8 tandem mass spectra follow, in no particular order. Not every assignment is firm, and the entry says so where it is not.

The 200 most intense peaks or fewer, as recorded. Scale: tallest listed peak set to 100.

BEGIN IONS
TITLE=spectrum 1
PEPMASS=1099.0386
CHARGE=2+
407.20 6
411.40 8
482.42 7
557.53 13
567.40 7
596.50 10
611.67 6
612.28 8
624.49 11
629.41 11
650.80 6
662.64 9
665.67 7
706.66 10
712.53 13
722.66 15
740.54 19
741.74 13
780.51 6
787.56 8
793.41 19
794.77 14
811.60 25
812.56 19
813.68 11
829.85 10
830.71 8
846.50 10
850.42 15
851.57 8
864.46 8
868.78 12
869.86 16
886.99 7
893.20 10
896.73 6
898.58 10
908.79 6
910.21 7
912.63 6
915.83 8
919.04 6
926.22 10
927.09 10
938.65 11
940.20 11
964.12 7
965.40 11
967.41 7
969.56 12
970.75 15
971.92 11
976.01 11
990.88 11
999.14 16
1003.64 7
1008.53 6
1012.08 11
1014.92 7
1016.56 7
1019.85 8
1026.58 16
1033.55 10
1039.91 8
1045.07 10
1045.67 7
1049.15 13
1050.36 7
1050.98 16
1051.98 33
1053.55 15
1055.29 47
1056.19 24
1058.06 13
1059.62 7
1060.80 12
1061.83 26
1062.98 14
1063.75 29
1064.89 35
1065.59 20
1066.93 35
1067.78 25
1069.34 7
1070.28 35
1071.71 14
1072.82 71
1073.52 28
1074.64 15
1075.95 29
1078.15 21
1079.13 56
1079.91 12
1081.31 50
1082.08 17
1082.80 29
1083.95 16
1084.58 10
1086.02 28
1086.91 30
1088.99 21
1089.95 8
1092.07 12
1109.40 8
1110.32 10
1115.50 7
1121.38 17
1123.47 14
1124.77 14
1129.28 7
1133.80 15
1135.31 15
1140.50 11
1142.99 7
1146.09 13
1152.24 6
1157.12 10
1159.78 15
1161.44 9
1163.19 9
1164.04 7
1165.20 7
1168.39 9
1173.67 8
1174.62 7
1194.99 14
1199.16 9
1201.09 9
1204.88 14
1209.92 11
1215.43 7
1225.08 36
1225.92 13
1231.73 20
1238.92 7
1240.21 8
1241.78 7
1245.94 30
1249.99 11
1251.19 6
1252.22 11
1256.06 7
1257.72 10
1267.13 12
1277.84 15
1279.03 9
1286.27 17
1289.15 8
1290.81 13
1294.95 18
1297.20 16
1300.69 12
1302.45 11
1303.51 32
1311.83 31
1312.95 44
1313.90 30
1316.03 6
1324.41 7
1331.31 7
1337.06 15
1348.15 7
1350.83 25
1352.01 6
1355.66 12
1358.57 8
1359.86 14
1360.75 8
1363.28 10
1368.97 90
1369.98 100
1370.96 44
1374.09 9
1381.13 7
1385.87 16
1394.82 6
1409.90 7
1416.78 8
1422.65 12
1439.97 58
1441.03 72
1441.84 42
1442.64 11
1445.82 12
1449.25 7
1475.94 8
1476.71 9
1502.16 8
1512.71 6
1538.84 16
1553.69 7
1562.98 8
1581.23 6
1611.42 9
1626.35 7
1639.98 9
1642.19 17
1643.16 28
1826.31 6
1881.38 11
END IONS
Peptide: TVEVETVAGPEN[Deamidated]GTQQPSPQK, probability 60%; alternatively something unlisted, probability 40%
Fragment annotation: y13 1368.97, y14 1439.97, y12 1311.83, b8-H2O 811.60, b7-H2O 740.54, y15 1538.84, b14 1385.87, y9 970.75, b9-H2O 868.78, y9 isotope 971.92, y16 1639.98, b4-H2O 411.40, y8-NH3 896.73

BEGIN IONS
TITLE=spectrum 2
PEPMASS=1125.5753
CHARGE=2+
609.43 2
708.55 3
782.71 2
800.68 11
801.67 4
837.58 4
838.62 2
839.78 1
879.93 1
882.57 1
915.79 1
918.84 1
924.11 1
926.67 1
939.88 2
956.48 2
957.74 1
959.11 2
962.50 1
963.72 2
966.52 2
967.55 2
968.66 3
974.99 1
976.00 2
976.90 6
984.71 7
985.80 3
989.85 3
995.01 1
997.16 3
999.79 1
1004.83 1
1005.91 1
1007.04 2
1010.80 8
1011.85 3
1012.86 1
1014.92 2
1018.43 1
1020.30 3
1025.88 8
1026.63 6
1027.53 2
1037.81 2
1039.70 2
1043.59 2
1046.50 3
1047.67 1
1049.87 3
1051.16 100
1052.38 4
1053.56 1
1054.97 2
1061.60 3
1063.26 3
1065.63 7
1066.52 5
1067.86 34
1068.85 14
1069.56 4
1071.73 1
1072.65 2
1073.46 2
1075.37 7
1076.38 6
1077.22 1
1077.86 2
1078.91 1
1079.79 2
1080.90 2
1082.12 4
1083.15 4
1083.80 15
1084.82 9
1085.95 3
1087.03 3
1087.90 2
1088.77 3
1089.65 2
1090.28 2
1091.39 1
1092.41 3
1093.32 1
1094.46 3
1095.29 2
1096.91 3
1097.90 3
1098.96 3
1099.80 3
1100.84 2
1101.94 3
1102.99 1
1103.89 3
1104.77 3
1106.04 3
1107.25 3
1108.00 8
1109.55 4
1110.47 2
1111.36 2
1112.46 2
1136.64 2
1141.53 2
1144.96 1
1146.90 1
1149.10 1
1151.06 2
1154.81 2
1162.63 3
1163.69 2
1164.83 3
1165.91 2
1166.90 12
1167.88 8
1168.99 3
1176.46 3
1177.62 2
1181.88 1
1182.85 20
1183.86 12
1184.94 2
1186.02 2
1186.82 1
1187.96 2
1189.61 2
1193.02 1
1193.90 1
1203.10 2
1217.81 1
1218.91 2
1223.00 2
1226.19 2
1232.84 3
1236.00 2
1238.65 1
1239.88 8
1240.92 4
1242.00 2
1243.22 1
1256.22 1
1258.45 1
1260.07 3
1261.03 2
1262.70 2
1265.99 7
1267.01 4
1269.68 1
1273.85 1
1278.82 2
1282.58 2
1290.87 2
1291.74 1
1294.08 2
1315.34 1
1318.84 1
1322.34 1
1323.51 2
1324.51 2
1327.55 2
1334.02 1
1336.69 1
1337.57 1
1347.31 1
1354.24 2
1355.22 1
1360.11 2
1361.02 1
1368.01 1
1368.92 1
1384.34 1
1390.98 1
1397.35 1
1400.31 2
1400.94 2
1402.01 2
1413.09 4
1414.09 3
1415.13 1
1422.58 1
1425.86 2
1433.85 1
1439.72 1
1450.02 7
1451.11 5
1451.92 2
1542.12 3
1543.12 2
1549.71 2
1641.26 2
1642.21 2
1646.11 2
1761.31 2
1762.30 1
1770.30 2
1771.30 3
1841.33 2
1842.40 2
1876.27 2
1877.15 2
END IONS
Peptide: DVGHAEVEFVVGPIPVDDGIGK at M+1, probability 99%
Cleavages seen: 9 of 21
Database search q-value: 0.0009
Order not fixed by the main ion series: D1-E6, P13-I14, P15-V16, D17-K22
Fragment annotation: y11 1067.86, b11 1182.85, b10 1083.80, y11 isotope 1068.85, b11 isotope 1183.86, y12 1166.90, y8 800.68, b10 isotope 1084.82, y12 isotope 1167.88, b12 1239.88, y10 1010.80, b9 984.71, y13 1265.99, b14 1450.02, b14 isotope 1451.11, y8 isotope 801.67, b8 837.58, y13 isotope 1267.01, b12 isotope 1240.92, y14 1413.09, y14 isotope 1414.09, y15 1542.12, y10 isotope 1011.85, y11-H2O 1049.87, b7 708.55, b11-H2O 1164.83, b9 isotope 985.80, b8 isotope 838.62, y15 isotope 1543.12, b16 1646.11, b6 609.43

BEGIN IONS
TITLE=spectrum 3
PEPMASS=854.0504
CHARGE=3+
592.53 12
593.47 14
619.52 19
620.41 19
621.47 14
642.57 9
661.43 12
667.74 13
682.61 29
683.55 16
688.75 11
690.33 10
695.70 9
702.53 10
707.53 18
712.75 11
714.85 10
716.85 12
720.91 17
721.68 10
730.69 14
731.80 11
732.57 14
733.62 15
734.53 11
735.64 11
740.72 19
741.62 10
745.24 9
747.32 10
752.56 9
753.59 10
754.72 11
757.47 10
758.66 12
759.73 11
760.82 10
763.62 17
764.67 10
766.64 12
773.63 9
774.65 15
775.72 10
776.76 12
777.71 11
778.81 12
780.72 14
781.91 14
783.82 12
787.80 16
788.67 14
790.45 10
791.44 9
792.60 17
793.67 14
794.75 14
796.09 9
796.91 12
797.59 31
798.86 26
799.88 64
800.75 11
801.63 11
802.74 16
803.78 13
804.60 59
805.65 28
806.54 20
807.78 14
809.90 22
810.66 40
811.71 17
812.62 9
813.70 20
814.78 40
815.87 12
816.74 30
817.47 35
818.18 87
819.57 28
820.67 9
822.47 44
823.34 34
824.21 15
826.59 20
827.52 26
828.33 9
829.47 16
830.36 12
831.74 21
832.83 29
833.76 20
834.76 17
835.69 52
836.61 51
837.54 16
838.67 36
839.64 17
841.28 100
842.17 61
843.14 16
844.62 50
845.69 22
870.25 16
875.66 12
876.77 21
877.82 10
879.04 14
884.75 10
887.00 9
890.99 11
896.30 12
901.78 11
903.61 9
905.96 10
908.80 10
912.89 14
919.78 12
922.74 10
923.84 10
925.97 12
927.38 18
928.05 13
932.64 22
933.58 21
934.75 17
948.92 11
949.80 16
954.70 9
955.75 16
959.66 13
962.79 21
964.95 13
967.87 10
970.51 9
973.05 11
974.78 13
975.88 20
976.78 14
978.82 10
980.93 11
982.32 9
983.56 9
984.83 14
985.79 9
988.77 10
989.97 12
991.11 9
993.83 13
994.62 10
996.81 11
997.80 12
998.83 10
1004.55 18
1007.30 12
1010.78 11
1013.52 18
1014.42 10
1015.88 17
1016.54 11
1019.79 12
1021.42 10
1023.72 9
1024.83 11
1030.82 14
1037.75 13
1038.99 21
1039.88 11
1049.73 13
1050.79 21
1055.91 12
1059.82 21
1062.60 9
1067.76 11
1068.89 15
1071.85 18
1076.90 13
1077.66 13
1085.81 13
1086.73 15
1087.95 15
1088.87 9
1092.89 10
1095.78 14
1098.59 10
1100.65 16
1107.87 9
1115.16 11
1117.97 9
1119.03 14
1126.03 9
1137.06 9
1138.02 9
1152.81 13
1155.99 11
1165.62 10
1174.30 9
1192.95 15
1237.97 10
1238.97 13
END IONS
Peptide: not identified

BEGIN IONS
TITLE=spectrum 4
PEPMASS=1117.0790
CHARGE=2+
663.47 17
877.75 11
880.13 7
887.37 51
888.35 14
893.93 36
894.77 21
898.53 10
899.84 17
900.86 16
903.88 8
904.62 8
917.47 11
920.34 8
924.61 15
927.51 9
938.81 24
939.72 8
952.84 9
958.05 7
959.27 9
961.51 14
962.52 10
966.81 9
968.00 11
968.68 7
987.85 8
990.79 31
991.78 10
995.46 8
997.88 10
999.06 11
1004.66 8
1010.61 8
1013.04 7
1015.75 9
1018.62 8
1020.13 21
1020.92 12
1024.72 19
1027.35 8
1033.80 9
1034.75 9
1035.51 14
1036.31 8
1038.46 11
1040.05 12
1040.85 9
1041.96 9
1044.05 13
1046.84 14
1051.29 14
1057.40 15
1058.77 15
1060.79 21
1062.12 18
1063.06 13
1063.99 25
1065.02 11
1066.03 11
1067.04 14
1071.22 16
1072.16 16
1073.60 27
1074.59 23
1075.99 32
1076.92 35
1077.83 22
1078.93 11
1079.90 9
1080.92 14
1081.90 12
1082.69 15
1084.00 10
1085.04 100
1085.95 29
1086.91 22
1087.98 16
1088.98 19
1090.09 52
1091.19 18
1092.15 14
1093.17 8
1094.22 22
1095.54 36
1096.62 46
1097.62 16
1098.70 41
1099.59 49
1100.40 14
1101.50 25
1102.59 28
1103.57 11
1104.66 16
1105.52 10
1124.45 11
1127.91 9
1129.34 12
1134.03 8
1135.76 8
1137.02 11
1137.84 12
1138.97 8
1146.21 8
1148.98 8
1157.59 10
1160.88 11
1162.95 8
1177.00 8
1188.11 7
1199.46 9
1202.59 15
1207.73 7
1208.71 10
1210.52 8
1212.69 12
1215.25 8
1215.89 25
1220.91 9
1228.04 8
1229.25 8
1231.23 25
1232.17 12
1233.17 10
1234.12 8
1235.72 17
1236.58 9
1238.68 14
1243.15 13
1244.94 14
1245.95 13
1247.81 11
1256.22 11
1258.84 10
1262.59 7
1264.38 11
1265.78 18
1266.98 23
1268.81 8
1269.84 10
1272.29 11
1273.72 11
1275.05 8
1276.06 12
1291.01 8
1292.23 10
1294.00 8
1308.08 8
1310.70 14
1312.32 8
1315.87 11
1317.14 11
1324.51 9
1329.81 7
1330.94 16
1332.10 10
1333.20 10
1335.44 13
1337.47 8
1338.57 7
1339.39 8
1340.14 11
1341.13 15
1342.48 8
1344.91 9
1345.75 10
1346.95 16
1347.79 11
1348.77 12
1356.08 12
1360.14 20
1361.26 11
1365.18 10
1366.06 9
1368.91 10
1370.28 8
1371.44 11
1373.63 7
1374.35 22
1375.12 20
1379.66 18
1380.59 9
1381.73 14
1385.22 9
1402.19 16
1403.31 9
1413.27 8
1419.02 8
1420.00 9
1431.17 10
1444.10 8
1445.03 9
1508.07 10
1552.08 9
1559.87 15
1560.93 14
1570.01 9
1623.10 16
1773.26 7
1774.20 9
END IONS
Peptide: NPVVSLDKLEM[Oxidation]ITIGEGGSEK at M+1, probability 40%; alternatively something unlisted, probability 60%
Fragment annotation: b10 1095.54, y10 990.79, a9 938.81, y7 663.47, y15 1623.10, y11 1137.84, b12 1356.08, y9 877.75, y10 isotope 991.78, y14 1508.07, b14-H2O 1552.08, b9 966.81, b14 1570.01, y11 isotope 1138.97

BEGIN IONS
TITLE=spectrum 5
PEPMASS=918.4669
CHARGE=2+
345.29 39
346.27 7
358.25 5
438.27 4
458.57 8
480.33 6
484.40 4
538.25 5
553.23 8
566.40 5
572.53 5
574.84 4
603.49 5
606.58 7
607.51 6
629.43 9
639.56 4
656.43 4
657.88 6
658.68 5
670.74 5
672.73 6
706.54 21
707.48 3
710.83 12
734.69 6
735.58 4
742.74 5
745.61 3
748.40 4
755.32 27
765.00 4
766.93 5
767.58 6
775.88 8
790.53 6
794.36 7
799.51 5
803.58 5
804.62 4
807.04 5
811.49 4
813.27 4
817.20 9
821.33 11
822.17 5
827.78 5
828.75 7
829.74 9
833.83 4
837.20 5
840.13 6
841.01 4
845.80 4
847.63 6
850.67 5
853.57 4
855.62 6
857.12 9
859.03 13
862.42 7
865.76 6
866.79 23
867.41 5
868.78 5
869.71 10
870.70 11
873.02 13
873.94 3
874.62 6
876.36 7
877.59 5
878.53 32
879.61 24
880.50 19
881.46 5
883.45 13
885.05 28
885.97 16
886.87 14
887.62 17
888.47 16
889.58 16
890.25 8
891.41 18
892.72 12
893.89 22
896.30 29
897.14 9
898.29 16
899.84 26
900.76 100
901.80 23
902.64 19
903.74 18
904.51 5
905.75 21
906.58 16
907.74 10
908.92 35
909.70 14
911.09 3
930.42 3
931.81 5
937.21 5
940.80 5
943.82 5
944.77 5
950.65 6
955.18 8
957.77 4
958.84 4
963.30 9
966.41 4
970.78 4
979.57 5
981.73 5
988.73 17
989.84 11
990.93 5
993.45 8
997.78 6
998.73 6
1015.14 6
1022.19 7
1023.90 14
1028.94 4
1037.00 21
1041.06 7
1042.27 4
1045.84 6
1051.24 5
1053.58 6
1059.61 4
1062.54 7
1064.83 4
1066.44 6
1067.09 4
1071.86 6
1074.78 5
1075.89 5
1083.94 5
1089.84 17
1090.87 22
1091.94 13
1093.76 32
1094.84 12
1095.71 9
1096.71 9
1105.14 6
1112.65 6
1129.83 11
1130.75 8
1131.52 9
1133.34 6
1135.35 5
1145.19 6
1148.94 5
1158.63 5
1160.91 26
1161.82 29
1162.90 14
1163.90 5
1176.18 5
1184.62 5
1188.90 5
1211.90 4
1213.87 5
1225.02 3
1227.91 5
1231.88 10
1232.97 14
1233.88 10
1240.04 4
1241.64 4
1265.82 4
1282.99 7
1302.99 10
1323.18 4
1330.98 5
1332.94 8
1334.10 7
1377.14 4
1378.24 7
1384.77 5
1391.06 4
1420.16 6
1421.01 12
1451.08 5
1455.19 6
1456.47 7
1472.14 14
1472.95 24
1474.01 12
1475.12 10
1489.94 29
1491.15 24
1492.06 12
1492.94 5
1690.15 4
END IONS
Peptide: SAAANSTAATTNSDLLPTK at M+2, probability 95%
Cleavages seen: 9 of 18
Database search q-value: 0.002
Order not fixed by the main ion series: S1-N5, N12-L15, P17-K19
Fragment annotation: y3 345.29, precursor-H2O^2 908.92, b16 1489.94, y11 1160.91, b16-NH3 1472.95, y8 887.62, y10 1089.84, y9 988.73, b16-NH3 isotope 1474.01, y14^2 710.83, y8-NH3 870.70, y9 isotope 989.84, y8-H2O 869.71, y12 1231.88, y13 1332.94, y4 458.57, y13 isotope 1334.10, b7 603.49, b8-H2O 656.43, b6-H2O 484.40, b9 745.61

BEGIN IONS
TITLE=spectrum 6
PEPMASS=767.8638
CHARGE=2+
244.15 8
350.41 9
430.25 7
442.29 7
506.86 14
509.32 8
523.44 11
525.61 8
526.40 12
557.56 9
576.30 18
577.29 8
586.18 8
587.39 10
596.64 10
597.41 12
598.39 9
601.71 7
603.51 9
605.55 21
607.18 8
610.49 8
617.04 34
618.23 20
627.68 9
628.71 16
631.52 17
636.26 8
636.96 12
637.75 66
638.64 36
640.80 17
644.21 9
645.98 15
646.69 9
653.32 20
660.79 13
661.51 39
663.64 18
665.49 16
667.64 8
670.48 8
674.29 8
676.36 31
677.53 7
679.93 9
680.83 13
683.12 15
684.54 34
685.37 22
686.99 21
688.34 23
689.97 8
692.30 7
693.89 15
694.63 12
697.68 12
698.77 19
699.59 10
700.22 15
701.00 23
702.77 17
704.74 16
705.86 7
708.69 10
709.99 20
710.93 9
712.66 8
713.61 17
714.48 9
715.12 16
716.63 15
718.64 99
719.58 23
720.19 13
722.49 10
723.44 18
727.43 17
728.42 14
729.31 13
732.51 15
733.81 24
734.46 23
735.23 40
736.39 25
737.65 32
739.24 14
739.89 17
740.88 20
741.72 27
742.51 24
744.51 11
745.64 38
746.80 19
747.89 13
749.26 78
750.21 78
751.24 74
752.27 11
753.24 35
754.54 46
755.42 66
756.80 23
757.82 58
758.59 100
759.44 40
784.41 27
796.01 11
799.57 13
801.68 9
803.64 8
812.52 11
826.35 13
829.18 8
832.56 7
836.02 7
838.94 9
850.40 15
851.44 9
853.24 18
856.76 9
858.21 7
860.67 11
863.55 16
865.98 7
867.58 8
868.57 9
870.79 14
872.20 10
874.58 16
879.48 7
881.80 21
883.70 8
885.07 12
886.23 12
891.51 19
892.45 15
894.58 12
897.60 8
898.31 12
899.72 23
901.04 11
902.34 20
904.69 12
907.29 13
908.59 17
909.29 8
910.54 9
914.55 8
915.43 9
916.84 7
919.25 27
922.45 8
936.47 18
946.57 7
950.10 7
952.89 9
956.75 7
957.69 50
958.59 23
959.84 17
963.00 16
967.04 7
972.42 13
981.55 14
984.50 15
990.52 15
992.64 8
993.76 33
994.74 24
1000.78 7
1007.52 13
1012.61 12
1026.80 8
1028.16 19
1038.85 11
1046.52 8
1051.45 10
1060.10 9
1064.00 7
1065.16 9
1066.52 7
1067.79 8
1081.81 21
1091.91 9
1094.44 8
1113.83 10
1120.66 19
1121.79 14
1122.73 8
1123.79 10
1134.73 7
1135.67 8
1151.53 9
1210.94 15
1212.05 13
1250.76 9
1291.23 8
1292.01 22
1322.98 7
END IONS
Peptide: LVAEYWSSAQQNH at M+2, probability 40%; alternatively something unlisted, probability 60%
Fragment annotation: precursor-H2O^2 757.82, y8 957.69, y6 684.54, y8 isotope 958.59, b5 576.30, b8 936.47, b9 1007.52, y5 597.41, y4 526.40, b10 1135.67, b5 isotope 577.29

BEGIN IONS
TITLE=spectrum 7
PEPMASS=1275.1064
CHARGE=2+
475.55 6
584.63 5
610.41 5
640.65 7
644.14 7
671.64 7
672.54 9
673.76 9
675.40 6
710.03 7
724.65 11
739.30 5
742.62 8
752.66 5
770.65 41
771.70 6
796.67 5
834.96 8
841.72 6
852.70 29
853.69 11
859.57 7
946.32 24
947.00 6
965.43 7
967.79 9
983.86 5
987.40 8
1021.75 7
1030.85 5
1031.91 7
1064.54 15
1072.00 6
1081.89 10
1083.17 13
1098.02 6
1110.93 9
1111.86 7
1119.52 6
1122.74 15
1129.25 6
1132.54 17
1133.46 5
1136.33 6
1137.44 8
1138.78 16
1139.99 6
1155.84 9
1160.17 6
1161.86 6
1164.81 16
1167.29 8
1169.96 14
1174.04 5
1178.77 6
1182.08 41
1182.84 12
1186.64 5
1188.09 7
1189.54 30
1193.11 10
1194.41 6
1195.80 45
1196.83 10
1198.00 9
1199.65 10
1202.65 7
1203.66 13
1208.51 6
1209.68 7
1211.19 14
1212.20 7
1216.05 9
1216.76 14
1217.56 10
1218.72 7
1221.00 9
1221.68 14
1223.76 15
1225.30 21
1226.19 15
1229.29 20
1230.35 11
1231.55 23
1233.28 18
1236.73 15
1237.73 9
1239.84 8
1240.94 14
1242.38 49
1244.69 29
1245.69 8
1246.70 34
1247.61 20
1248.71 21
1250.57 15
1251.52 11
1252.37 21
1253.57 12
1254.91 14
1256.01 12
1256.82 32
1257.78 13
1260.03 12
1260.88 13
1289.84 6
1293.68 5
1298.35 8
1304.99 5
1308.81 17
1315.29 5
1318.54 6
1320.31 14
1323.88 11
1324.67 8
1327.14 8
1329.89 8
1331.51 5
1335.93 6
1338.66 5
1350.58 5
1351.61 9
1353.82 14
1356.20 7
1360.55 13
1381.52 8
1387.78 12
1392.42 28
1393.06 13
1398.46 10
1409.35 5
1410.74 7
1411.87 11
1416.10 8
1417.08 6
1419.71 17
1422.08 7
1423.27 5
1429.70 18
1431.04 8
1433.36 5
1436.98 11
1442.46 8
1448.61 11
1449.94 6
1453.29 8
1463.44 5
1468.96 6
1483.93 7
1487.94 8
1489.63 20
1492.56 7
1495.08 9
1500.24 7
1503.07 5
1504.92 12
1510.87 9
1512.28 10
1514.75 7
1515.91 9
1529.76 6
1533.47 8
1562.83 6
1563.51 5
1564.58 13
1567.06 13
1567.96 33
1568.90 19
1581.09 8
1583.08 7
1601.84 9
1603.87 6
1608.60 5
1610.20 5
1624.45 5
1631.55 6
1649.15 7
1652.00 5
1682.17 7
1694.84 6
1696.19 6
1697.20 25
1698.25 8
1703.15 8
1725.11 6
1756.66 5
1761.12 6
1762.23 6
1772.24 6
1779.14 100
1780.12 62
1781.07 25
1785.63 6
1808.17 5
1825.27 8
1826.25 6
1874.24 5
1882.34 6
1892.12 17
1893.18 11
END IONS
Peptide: SVHVSFLPDEEIGGNDGAGQFTGSK at M+1, probability 90%
Cleavages seen: 10 of 24
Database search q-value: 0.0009
Order not fixed by the main ion series: V2-F6, P8-D9, G14-N15, G17-A18, G19-K25
Fragment annotation: y18 1779.14, y18 isotope 1780.12, y13 1195.80, b7 770.65, y9 852.70, y24^2 1231.55, y19 1892.12, y14 1308.81, y12 1138.78, b11 1240.94, b12 1353.82, y16 1567.06, y19 isotope 1893.18, y7 724.65, y9 isotope 853.69, y13 isotope 1196.83, y10 967.79, a7 742.62, y13-NH3 1178.77, b7 isotope 771.70, b14-H2O 1449.94, b12-H2O 1335.93, b7-H2O 752.66

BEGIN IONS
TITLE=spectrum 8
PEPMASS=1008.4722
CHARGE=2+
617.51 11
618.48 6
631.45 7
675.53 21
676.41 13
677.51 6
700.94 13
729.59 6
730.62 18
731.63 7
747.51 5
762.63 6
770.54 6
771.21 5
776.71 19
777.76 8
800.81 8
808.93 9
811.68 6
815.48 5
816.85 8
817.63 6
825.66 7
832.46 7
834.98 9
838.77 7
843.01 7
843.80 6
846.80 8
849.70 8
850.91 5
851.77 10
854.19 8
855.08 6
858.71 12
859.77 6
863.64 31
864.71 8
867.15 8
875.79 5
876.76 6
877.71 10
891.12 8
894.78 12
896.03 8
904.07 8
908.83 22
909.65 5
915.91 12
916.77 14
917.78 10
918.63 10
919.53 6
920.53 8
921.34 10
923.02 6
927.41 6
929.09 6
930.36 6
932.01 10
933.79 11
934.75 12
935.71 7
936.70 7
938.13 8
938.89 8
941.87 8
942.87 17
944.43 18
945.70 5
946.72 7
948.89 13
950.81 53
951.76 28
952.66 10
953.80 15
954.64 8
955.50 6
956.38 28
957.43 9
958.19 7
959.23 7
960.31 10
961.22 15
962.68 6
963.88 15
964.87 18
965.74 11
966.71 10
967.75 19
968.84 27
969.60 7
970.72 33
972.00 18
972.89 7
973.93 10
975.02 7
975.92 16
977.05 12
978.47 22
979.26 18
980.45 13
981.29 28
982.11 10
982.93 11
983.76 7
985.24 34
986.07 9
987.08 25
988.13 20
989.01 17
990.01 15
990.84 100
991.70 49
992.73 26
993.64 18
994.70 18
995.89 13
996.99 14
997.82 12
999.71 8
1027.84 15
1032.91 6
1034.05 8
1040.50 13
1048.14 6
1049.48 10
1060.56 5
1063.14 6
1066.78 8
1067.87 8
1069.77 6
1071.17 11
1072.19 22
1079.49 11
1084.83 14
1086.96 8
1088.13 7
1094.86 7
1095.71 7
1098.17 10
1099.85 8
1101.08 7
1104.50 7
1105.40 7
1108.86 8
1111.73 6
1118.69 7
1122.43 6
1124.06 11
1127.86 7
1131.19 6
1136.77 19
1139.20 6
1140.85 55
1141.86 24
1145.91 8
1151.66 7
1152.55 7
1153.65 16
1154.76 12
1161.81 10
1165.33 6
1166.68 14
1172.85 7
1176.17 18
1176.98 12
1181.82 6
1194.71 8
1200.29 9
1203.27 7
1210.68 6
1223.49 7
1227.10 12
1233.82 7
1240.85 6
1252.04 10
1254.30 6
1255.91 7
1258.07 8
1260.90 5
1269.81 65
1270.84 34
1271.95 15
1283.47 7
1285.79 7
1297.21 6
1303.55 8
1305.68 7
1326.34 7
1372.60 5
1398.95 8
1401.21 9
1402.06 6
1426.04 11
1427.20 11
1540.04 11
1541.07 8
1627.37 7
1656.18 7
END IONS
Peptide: ISFENGVEW[Trp->Kynurenin]SSTGGEASVR, probability 90%
Cleavages seen: 10 of 18
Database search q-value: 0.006
Order not fixed by the main ion series: I1-S2, F3-E4, G6-V7, G14-R19
Fragment annotation: y12 1269.81, y11 1140.85, y10 950.81, y12 isotope 1270.84, y9 863.64, y10 isotope 951.76, y11 isotope 1141.86, y17^2 908.83, y7 675.53, y8 776.71, b10-NH3 1136.77, b7-NH3 730.62, b10 1153.65, b10 isotope 1154.76, b8-H2O 858.71, y15 1540.04, y14 1426.04, y14 isotope 1427.20, y8 isotope 777.76, precursor-H2O^2 999.71, y15 isotope 1541.07, b13 1398.95, y9 isotope 864.71, b9 1066.78, b7-NH3 isotope 731.63, b6-NH3 631.45, b8 876.76, b7-H2O 729.59, b11 1240.85, b7 747.51

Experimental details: The sample was obtained from Selaginella moellendorffii. The enzyme used for digestion was trypsin. MS/MS acquired on Orbitrap Fusion Lumos. Fragment tolerance: 0.5 m/z.